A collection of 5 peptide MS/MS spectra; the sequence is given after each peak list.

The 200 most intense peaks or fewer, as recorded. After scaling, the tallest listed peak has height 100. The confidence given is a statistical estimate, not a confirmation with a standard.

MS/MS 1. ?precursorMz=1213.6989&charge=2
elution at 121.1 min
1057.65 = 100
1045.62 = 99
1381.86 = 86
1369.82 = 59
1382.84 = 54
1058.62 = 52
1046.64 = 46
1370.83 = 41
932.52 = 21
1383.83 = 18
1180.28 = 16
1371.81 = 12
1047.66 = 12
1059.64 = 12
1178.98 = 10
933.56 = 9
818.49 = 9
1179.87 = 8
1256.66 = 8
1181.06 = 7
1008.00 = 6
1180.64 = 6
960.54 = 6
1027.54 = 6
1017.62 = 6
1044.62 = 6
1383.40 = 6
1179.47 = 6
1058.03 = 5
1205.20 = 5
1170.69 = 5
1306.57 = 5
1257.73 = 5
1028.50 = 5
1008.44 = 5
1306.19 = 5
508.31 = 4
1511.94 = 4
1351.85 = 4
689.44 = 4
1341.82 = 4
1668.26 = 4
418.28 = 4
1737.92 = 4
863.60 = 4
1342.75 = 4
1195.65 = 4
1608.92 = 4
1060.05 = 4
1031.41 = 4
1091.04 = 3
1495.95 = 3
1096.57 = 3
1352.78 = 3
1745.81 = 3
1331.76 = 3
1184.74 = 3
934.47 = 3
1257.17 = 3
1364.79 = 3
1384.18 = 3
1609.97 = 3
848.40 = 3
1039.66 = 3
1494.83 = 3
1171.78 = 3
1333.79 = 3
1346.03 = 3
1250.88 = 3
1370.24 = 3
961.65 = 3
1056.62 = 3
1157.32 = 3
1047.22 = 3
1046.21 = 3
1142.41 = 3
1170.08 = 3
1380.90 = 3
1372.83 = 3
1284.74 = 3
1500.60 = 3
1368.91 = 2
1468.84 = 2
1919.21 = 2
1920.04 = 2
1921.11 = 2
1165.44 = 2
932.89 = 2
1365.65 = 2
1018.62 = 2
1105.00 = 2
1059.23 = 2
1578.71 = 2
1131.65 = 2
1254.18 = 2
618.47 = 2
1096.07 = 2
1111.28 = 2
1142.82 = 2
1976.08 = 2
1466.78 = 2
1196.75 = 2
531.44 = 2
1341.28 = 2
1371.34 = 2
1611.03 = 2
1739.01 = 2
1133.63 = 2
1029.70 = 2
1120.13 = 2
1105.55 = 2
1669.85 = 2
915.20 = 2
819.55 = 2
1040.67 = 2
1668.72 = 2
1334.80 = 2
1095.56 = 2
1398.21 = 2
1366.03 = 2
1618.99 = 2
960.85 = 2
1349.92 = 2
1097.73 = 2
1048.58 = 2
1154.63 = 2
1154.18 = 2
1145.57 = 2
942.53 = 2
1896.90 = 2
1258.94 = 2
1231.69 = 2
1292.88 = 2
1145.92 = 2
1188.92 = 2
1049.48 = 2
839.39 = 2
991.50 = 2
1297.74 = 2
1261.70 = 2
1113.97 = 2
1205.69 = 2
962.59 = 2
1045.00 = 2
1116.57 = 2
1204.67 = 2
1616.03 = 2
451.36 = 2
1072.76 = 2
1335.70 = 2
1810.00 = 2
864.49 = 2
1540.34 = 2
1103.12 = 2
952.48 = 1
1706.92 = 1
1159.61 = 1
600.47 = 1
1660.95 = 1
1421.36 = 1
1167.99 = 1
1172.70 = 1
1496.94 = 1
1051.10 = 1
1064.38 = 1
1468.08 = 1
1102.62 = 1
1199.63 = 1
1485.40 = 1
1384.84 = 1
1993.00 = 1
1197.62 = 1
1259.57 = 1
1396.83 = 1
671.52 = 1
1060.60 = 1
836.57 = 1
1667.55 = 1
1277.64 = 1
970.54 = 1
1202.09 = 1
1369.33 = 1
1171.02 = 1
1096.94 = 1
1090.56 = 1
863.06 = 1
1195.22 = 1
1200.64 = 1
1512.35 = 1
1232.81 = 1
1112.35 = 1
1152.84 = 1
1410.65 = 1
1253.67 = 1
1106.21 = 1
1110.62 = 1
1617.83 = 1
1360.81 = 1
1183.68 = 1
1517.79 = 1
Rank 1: (itraq8)-ILSAENIPNLPPGGGLAGK(itraq8)
How sure: 99%
PTMs: an iTRAQ 8-plex tag on the N-terminus and an iTRAQ 8-plex tag on K19; Error: -13.3 ppm; Intensity explained: 48%; Bonds covered: 14 of 18; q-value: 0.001; Protein match: Protein phosphatase 1B (Ppm1b, P35815); Location: 341-359; Residues whose order the peaks leave open: G13-A17
Interpreted peaks: b1 418.28, y2 508.31, b2 531.44, b3 618.47, b4 689.44, b5 818.49, b5 13C 819.55, y7 863.60, y7 13C 864.49, b6 932.52, y8 960.54, a7 1017.62, b7-H2O 1027.54, y9-H2O 1039.66, y9-H2O 13C 1040.67, b7 1045.62, y9 1057.65, b8 1142.82, y10 1170.69, b9 1256.66, y11 1284.74, a10 1341.82, b10-H2O 1351.85, y12-NH3 1364.79, y12-NH3 13C 1365.65, b10 1369.82, y12 1381.86, y12 13C 1382.84, b11 1466.78, y13 1494.83, y14 1608.92, y14 13C 1609.97, y15 1737.92, y15 13C 1739.01, b17 1919.21, b17 13C 1920.04, b18 1976.08

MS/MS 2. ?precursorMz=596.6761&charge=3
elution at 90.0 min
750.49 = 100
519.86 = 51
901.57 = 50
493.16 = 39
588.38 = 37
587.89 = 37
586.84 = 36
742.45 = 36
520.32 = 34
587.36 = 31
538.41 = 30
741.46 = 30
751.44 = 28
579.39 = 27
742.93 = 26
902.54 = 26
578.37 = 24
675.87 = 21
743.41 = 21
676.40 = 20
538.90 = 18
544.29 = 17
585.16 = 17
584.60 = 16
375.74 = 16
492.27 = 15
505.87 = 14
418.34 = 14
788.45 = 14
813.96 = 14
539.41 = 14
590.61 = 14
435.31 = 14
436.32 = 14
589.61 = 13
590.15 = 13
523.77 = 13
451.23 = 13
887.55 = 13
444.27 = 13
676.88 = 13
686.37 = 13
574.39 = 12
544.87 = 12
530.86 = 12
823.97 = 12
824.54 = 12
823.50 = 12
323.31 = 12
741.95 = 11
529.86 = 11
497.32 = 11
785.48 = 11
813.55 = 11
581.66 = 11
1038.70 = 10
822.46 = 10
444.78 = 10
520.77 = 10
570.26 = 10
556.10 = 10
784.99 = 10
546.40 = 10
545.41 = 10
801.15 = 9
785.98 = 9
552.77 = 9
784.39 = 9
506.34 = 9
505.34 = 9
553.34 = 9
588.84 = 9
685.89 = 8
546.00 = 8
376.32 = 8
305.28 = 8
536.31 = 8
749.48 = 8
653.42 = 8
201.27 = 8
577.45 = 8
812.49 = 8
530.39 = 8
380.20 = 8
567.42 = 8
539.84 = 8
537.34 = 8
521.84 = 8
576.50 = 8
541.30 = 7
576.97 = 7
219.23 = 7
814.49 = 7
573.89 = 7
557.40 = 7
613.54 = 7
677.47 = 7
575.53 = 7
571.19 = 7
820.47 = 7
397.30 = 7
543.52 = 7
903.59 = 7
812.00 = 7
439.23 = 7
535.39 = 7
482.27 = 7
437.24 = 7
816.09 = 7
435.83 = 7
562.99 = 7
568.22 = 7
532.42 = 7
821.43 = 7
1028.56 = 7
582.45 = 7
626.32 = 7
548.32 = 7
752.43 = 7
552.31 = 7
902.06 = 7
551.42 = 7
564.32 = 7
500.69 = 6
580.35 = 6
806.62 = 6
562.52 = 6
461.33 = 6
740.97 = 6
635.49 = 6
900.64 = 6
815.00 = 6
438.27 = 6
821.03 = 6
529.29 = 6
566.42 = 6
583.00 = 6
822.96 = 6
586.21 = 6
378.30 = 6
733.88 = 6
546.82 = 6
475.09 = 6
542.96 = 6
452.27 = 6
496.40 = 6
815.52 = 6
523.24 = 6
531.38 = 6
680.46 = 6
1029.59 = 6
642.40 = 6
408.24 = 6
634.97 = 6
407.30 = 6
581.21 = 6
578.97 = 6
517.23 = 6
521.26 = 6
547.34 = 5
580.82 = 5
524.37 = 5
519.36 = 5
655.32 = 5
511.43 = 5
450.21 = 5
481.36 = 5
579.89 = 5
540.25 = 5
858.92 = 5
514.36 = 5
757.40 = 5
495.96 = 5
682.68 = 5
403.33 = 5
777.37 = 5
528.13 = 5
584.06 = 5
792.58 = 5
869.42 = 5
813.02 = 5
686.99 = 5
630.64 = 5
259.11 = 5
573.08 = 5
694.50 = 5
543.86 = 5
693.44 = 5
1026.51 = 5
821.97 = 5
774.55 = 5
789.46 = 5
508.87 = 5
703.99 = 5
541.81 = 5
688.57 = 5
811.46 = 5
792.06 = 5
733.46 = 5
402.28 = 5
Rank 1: (itraq8)-LSPWIHPDSK(itraq8)
How sure: 99%
PTMs: an iTRAQ 8-plex tag on the N-terminus and an iTRAQ 8-plex tag on K10; Error: -7.1 ppm; Intensity explained: 18%; Bonds covered: 7 of 9; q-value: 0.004; Residues whose order the peaks leave open: P3-W4, S9-K10
Interpreted peaks: b1 418.34, y5++ 444.27, y1 or b5++ 451.23, b2 505.34, b6++ 519.86, y2 538.41, a3 574.39, y3 653.42, y9++ 685.89, y4 750.49, y4 13C 751.44, b4 788.45, b4 13C 789.46, y5 887.55, b5 901.57, b6 1038.70

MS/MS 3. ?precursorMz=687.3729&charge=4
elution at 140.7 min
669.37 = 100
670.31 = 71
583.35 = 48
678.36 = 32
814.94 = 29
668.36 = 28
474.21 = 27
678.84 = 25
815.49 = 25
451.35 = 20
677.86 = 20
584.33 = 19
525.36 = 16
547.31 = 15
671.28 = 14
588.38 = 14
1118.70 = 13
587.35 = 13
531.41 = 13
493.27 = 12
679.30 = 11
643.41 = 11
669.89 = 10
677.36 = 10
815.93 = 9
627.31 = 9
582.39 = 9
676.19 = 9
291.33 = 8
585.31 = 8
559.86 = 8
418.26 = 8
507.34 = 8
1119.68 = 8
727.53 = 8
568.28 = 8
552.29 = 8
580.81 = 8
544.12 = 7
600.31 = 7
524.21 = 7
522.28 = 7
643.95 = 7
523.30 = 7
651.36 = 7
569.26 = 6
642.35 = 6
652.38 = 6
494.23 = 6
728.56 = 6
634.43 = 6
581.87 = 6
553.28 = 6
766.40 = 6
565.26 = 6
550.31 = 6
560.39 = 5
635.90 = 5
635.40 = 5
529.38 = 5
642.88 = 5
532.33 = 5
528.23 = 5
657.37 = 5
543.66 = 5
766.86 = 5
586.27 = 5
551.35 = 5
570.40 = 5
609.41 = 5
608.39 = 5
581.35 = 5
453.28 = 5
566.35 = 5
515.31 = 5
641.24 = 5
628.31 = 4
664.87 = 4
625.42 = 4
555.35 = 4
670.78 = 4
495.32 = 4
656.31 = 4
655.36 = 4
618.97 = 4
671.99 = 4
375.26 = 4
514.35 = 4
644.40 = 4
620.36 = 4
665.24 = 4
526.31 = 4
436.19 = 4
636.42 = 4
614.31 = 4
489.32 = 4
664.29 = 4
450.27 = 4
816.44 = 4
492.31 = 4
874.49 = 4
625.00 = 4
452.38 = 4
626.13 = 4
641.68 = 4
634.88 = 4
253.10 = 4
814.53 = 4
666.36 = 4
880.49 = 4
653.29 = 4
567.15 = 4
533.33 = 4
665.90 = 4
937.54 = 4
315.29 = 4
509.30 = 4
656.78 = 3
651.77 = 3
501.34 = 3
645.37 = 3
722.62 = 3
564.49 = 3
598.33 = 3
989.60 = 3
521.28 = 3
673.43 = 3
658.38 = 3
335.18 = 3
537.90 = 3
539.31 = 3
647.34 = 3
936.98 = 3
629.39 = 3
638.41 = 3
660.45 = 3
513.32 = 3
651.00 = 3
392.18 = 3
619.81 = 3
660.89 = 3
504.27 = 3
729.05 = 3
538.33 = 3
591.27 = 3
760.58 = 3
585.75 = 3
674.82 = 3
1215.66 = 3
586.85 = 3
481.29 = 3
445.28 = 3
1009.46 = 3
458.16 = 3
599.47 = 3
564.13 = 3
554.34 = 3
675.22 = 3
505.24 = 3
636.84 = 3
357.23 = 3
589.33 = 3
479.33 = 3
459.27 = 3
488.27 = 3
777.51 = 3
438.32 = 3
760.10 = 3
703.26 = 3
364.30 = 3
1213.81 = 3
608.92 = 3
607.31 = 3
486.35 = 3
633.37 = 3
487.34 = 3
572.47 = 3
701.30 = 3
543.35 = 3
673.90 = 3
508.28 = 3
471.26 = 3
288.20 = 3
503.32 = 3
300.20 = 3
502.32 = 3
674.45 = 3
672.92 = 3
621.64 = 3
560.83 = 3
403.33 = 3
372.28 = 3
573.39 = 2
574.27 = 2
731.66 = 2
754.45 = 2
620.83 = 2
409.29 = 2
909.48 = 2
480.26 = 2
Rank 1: (itraq8)-ILPVFDEPPNPTNVEESLK(itraq8)
How sure: 90%
PTMs: an iTRAQ 8-plex tag on the N-terminus and an iTRAQ 8-plex tag on K19; Error: -15.5 ppm; Intensity explained: 10%; Bonds covered: 6 of 18; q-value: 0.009; Protein match: Tropomodulin 3 (Tmod3, F7F0R0); Location: 173-191; Residues whose order the peaks leave open: P3-V4, F5-D6, P8-L18
Interpreted peaks: b1 418.26, y1 451.35, y1 13C 452.38, b2 531.41, b2 13C 532.33, y2-NH3 547.31, b7++ 559.86, b4 727.53, y12++ 814.94, b6 989.60, b7 1118.70, b7 13C 1119.68

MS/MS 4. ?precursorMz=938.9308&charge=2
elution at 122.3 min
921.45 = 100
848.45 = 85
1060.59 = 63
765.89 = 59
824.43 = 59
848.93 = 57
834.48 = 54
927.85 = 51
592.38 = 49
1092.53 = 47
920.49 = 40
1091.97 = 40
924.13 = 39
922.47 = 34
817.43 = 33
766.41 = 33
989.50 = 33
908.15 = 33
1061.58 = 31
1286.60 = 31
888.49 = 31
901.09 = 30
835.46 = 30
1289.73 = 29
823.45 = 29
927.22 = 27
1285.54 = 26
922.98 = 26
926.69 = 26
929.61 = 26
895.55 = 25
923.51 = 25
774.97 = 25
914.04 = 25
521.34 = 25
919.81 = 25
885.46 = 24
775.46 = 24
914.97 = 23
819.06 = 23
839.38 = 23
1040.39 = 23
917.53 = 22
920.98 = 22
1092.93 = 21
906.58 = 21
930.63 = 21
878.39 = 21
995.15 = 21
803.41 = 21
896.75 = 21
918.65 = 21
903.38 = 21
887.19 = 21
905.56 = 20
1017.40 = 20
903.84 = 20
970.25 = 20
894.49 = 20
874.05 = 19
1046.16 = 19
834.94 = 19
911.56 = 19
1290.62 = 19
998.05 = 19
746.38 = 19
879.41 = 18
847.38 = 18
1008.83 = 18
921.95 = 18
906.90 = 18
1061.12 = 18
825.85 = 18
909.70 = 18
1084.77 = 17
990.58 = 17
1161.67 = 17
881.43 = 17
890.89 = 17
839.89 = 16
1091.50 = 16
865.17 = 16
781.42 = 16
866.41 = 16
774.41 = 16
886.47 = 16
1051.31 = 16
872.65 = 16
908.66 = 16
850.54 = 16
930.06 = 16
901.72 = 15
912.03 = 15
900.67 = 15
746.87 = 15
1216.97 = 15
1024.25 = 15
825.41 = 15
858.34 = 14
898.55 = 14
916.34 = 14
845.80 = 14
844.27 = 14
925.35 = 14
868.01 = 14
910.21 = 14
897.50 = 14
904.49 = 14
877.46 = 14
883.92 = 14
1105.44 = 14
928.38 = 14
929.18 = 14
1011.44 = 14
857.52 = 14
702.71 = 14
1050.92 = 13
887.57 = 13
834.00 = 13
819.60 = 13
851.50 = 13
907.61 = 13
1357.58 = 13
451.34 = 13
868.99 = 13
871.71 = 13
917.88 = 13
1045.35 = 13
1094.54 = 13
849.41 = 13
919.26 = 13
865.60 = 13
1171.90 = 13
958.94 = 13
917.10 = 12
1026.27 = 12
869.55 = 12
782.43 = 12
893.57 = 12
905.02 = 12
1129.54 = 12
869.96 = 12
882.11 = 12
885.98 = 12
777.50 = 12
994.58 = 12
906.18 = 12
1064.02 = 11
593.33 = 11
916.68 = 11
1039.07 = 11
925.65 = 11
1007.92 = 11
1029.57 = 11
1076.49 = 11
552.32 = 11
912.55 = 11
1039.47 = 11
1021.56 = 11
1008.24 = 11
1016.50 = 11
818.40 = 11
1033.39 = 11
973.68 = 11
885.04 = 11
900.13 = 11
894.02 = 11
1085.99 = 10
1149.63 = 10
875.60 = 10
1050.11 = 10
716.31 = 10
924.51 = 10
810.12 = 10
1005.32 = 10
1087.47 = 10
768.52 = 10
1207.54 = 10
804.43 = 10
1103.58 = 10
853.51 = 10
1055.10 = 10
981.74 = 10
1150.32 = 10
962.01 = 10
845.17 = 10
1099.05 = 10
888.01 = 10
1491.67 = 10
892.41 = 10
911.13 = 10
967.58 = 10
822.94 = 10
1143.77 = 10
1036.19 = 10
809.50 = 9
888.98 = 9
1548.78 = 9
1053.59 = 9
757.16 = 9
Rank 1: (itraq8)-SEAPNWATQDSGFY
How sure: 90%
PTMs: an iTRAQ 8-plex tag on the N-terminus; Error: -5.9 ppm; Intensity explained: 12%; Bonds covered: 9 of 13; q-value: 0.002; Residues whose order the peaks leave open: S1-E2, P4-N5, D10-S11, F13-Y14
Interpreted peaks: b2 521.34, b3 592.38, b3 13C 593.33, y6 716.31, a5 775.46, b5 803.41, b5 13C 804.43, y7 817.43, y7 13C 818.40, y8 888.49, parent-H2O++ 930.06, b6 989.50, b6 13C 990.58, b7 1060.59, b8 1161.67, y11 1285.54, b9 1289.73, b9 13C 1290.62, b11 1491.67, b12 1548.78

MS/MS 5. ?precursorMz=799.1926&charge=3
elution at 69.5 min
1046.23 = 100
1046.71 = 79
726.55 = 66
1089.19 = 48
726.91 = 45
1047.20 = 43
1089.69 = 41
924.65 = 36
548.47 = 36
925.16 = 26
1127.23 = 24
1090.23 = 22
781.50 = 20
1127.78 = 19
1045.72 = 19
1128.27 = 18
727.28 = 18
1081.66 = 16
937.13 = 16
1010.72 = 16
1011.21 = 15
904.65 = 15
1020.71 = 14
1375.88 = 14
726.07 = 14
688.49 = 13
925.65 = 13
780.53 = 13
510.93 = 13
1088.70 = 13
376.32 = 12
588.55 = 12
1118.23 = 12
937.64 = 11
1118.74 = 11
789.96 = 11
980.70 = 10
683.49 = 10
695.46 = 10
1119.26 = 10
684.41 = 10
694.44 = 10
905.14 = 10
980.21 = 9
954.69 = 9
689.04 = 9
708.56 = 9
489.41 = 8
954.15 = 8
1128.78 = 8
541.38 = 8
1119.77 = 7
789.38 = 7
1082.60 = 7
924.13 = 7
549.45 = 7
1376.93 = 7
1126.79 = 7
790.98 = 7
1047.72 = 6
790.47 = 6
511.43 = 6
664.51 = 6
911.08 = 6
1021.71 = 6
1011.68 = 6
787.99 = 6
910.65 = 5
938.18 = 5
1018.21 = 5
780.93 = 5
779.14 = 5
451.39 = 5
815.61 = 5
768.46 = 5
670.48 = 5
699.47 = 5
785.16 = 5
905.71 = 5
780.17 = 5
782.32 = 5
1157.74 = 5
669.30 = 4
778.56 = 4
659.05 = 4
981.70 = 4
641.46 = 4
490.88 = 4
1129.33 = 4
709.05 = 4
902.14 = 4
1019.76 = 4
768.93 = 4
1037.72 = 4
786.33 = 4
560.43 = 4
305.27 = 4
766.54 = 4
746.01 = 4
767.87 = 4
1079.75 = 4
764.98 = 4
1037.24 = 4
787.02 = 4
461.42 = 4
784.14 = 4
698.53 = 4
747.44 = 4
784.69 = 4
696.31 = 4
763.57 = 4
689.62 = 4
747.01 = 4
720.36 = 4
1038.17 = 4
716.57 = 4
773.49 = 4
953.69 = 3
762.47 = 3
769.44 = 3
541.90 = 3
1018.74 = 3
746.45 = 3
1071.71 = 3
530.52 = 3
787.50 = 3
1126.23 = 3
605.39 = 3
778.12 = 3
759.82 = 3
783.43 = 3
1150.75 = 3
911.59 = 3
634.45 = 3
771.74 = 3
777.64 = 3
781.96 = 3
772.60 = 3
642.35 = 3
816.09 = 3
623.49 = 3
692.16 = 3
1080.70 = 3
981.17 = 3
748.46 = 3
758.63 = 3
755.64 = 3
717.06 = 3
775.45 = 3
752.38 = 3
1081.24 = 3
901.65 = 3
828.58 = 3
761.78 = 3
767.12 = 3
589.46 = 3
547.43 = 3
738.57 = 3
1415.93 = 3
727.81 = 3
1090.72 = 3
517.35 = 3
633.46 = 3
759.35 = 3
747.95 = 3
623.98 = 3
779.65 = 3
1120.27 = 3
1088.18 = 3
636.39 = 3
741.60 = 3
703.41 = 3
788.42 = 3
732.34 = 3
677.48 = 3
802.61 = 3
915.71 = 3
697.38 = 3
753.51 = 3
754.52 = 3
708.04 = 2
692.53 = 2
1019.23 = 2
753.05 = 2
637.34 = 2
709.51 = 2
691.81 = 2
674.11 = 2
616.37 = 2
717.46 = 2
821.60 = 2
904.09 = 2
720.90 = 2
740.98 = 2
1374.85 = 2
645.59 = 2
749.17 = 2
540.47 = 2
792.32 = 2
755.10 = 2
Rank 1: (itraq8)-ALVK(itraq8)PQAVK(itraq8)PK(itraq8)
How sure: 90%
PTMs: an iTRAQ 8-plex tag on the N-terminus, an iTRAQ 8-plex tag on K4, an iTRAQ 8-plex tag on K9 and an iTRAQ 8-plex tag on K11; Error: -8.4 ppm; Intensity explained: 16%; Bonds covered: 9 of 10; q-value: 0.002; Residues whose order the peaks leave open: P5-Q6
Interpreted peaks: b1 376.32, y1 451.39, b2 489.41, b4++ 510.93, y2 548.47, y2 13C 549.45, b3 588.55, b3 13C 589.46, y7++ 688.49, b8++ 708.56, y8++ 904.65, b9++ 924.65, y3 980.70, y10++ 1010.72, b4 1020.71, b4 13C 1021.71, y4 1079.75, y4 13C 1080.70, y5 1150.75, y7 1375.88, y7 13C 1376.93, b8 1415.93

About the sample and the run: The biological source of the sample is Rattus norvegicus. Affinity purification of Flag-tagged MEF2A from primary neonatal rat cardiomyocytes was used to define the MEF2A interactome. Anti-Flag magnetic bead IP, acidic elution, trypsin digestion, iTRAQ 6-plex labelling, pooled, C18 desalting and high-pH reversed-phase fractionation; nano-LC C18 on Orbitrap Fusion with SPS-MS3 quantification. Proteolysis: trypsin. Mass spectrometer: Orbitrap Fusion. Fragmentation method: CID. Fragment masses are of low resolution, good to about 0.5 m/z.